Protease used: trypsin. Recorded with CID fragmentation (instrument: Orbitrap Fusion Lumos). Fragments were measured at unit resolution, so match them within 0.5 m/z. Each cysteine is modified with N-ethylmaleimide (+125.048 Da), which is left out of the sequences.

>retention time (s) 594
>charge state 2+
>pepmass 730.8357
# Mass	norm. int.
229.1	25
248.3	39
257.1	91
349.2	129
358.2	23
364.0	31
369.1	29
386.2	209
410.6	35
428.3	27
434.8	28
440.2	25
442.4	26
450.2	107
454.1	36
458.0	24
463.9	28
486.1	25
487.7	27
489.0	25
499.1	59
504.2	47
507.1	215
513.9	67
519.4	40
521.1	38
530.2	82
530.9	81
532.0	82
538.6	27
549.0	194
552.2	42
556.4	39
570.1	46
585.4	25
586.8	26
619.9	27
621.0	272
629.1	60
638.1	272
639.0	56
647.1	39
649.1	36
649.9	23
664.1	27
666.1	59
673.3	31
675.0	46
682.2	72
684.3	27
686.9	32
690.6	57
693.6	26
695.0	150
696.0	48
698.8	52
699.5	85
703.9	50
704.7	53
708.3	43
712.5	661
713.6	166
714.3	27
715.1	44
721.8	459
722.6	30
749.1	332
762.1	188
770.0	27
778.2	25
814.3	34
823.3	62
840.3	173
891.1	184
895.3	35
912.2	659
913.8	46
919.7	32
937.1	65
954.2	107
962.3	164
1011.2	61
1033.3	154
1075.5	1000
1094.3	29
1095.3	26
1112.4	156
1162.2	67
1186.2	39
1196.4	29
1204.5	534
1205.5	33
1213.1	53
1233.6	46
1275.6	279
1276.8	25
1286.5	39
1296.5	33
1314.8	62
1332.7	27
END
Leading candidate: NAAEYYQNGTTTK
Certainty: high
PTMs: none
Formula: C62H93N17O24
Calculated monoisotopic mass: 1459.6579 Da
Mass error: -0.7 ppm
Bond coverage: 9 of 12
Precursor neutral mass: 1459.657 Da
Marked peaks:
349.2	y3
450.2	y4
507.1	y5
621.0	y6
749.1	y7
912.2	y8
1075.5	y9
1204.5	y10
1275.6	y11
257.1	b3
386.2	b4
549.0	b5
712.5	b6
840.3	b7
954.2	b8
1112.4	b10
895.3	y8-NH3
369.1	b4-NH3
532.0	b5-NH3
823.3	b7-NH3
1296.5	b12-H2O
229.1	a3
358.2	a4
721.8	precursor-H2O^2
713.6	b6 M+1
1205.5	y10 M+1
1276.8	y11 M+1